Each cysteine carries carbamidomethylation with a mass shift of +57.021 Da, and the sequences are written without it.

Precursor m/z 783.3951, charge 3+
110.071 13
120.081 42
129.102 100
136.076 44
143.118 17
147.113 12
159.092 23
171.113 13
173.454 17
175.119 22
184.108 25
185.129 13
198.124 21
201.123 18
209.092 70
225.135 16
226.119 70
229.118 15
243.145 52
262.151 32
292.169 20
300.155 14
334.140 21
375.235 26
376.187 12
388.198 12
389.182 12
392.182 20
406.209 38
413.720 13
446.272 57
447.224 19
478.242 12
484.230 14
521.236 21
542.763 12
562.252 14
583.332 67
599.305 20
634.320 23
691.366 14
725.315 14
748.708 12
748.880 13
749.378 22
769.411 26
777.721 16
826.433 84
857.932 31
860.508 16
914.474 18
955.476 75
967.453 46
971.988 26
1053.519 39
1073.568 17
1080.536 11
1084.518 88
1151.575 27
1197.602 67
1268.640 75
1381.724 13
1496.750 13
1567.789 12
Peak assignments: y1 175.119, y2 262.151, y3 375.235, y4 446.272, y5 583.332, y5^2 292.169, y6 769.411, y7 826.433, y7^2 413.720, y8 955.476, y8^2 478.242, y9 1084.518, y9^2 542.763, y10 1197.602, y10^2 599.305, y11 1268.640, y12 1381.724, y12^2 691.366, y13 1496.750, y13^2 748.880, y14 1567.789, y15^2 857.932, y16^2 914.474, y17^2 971.988, y18^2 1053.519, b2 243.145, b3 406.209, b4 521.236, b5 634.320, b8 967.453, b8^2 484.230, b9 1080.536, b10 1151.575, b2-H2O 225.135, b2-NH3 226.119, b3-H2O 388.198, b3-NH3 389.182, precursor-NH3^3 777.721, IA internal 185.129, IS internal 201.123, DL internal 229.118, ADI internal 300.155, FAD internal 334.140, DLF internal 376.187, YDL internal 392.182, DLFA internal 447.224, H immonium 110.071, F immonium 120.081, Y immonium 136.076, W immonium 159.092, y13^2 iso1 749.378
Leading candidate: NKYDLFADIALEEGWHAISR (confidence 99%)
Mods: none
Calculated monoisotopic mass: 2347.1597 Da
Precursor mass error: +1.6 ppm
Bonds covered: 18 of 19
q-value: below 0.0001
Source protein: Rubrerythrin (SMUL_1899, A0AA86AMF8)
Organism: Sulfurospirillum multivorans
Precursor neutral mass: 2347.163 Da

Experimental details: Species in the dataset: Sulfurospirillum multivorans and Sulfurospirillum cavolei NBRC 109482. The sample: material: cells; extract: crude extract, short SDS gel cleanup. Proteins were cut into peptides with trypsin. Acquired on Orbitrap Fusion with HCD.